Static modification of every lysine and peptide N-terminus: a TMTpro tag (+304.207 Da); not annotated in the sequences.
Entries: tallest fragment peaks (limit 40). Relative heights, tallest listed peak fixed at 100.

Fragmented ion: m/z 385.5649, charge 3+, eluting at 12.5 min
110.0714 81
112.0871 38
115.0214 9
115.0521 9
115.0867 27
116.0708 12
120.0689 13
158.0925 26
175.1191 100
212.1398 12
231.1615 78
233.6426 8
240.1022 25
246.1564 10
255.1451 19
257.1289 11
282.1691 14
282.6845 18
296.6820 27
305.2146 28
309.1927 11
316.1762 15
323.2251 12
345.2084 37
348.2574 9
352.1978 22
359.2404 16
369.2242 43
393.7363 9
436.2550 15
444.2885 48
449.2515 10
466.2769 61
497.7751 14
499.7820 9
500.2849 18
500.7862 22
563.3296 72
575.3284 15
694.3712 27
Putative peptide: RMPPPPR (99%)
Mass error: +1.2 ppm
Intensity explained: 60%
Bonds covered: 5 of 6
Source protein: Serine/arginine repetitive matrix protein 1 (SRRM1, Q8IYB3)
Observed mass: 1153.673 Da
Stretches of unproven order: none
Identified fragments:
110.0714 81 ?
112.0871 38 immonium R-NH3
115.0214 9 ?
115.0521 9 ?
115.0867 27 ?
116.0708 12 ?
120.0689 13 ?
158.0925 26 y1-NH3
175.1191 100 y1
212.1398 12 ?
231.1615 78 b1++
233.6426 8 y4++
240.1022 25 ?
246.1564 10 ?
255.1451 19 y2-NH3
257.1289 11 ?
282.1691 14 y5++
282.6845 18 ?
296.6820 27 b2++
305.2146 28 intact tag
309.1927 11 ?
316.1762 15 ?
323.2251 12 ?
345.2084 37 b3++
348.2574 9 ?
352.1978 22 y3-NH3
359.2404 16 ?
369.2242 43 y3
393.7363 9 b4++
436.2550 15 ?
444.2885 48 ?
449.2515 10 y4-NH3
466.2769 61 y4
497.7751 14 ?
499.7820 9 ?
500.2849 18 ?
500.7862 22 ?
563.3296 72 y5
575.3284 15 b2-NH3
694.3712 27 y6

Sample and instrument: The specimen is from Homo sapiens. Sample conditions: strain: LNCaP; material: nuclear lysate. Protein digestion was performed with trypsin. Acquired on Orbitrap Exploris 480 with HCD.